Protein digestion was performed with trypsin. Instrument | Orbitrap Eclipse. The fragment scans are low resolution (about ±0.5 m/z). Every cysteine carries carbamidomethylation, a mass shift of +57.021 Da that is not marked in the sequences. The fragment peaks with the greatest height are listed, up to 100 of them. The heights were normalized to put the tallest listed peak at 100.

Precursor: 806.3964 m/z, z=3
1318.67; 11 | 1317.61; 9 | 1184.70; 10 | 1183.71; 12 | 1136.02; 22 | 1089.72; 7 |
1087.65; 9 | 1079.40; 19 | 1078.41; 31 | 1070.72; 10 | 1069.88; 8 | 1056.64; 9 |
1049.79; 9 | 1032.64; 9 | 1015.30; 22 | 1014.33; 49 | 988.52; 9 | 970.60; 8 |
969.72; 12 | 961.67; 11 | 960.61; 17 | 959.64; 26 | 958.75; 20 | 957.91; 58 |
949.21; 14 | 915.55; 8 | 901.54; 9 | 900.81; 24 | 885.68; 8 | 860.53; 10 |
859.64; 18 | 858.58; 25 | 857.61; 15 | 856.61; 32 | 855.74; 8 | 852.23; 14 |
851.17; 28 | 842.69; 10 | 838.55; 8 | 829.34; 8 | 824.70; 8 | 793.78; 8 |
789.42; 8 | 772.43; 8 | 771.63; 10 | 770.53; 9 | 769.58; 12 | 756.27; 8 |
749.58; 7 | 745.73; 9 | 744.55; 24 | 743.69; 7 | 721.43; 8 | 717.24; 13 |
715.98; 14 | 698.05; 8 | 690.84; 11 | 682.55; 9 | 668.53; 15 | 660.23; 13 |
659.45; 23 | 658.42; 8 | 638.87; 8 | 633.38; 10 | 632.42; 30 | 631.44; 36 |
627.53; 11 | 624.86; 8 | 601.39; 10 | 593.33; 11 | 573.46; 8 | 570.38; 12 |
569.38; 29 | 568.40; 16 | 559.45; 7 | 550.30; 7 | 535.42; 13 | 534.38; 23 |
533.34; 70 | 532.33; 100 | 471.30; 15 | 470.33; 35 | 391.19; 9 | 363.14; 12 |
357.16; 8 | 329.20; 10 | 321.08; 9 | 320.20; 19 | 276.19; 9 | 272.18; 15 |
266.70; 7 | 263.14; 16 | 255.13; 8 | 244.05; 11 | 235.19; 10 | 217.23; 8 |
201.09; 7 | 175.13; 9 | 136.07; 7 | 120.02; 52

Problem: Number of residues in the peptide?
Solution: It has 21 residues.

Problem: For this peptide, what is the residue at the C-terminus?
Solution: Arginine (R).

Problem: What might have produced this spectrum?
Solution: YPSYM[Oxidation]NTDM[Oxidation]LSLISSLVPTPR
Conf.: 99%
Could also be: none

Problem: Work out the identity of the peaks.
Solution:
mz,ion
175.13,y1
272.18,y2
470.33,y4
569.38,y5
682.55,y6
769.58,y7
856.61,y8
969.72,y9
658.42,b5
988.52,b8
624.86,b10++
668.53,b11++
838.55,y8-H2O
659.45,b11-H2O++
1014.33,b18-H2O++
320.20,a3
471.30,y4 isotope
570.38,y5 isotope
857.61,y8 isotope
970.60,y9 isotope

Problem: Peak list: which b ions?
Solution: b5, b8, b10 and b11.